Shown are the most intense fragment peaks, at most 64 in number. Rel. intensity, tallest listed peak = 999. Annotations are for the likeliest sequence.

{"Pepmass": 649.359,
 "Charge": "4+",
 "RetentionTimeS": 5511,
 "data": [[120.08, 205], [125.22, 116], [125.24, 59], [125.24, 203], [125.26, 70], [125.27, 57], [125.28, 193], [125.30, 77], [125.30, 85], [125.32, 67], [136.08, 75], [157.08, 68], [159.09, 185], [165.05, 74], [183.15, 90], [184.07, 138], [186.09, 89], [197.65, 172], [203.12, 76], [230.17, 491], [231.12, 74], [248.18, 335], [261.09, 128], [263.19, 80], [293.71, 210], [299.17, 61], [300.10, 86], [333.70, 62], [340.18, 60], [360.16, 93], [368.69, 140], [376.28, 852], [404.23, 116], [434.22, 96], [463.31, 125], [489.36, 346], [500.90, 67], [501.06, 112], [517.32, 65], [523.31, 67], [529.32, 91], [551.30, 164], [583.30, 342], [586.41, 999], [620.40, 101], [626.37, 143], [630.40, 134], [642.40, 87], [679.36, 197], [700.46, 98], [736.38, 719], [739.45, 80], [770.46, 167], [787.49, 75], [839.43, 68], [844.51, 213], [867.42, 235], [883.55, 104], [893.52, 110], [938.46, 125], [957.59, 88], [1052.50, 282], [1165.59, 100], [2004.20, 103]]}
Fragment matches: 376.28 (y1) | 489.36 (y2) | 586.41 (y3) | 293.71 (y3 2+) | 700.46 (y4) | 787.49 (y5) | 844.51 (y6) | 957.59 (y7) | 404.23 (b2) | 551.30 (b3) | 679.36 (b4) | 736.38 (b5) | 867.42 (b6) | 938.46 (b7) | 1052.50 (b8) | 1165.59 (b9) | 770.46 (y5-NH3) | 523.31 (a3) | 839.43 (a6) | 186.09 (int. QG) | 203.12 (int. VM-CO) | 231.12 (int. VM) | 261.09 (int. ME) | 299.17 (int. ANL) | 360.16 (int. VME) | 120.08 (imm. F) | 230.17 (cleaved tag)
Sequence: (tmt)-SSFQGMANLIVMELGSNPLK(tmt) (99%)
Modified residues: a TMT 6/10/11-plex tag on the N-terminus and a TMT 6/10/11-plex tag on K20
Chemical formula: C109[13C]8H194N26[15N]2O33S2
Share of listed intensity explained: 60%
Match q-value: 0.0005
Organism: Gadus morhua
Measured neutral mass: 2593.407 Da

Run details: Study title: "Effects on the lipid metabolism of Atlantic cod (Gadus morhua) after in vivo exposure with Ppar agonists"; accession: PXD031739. Organism: Gadus morhua. Proteins were cut into peptides with trypsin. Measured on Q Exactive (HCD).